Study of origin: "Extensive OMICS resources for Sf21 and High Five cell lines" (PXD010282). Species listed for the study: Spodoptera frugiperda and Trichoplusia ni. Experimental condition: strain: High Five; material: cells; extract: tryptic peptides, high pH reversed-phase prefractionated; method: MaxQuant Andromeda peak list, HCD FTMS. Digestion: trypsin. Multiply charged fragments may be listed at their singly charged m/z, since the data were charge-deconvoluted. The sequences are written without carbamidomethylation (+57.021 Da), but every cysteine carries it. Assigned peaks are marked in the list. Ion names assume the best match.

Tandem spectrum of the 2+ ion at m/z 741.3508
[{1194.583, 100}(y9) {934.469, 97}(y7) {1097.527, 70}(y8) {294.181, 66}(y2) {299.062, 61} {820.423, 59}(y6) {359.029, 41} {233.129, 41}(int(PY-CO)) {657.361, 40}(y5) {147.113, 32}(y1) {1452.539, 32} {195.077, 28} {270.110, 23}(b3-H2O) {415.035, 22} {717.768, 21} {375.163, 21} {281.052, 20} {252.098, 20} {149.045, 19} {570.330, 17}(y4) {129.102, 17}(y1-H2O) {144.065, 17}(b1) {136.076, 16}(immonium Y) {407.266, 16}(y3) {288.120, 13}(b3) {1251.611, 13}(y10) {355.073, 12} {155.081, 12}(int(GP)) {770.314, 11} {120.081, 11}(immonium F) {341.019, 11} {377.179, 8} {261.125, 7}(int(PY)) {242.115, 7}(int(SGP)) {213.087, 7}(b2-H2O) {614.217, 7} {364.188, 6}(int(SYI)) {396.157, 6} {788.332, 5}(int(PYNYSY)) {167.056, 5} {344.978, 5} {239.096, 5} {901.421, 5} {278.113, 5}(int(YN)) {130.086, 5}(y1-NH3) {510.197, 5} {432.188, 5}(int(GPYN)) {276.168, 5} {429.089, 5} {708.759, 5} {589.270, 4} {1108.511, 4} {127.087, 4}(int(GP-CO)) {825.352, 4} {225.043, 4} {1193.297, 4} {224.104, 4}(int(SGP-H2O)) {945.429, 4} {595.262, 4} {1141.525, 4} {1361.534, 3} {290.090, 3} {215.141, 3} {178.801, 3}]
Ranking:
1. (ac)-TSGPYNYSYIFK | 99%
Chemical formula: C71H96N14O21
Calculated mass: 1480.6874 Da
Precursor mass error: -0.3 ppm
Explained intensity: 63%
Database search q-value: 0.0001
Precursor neutral mass: 1480.687 Da
Order taken from the database: none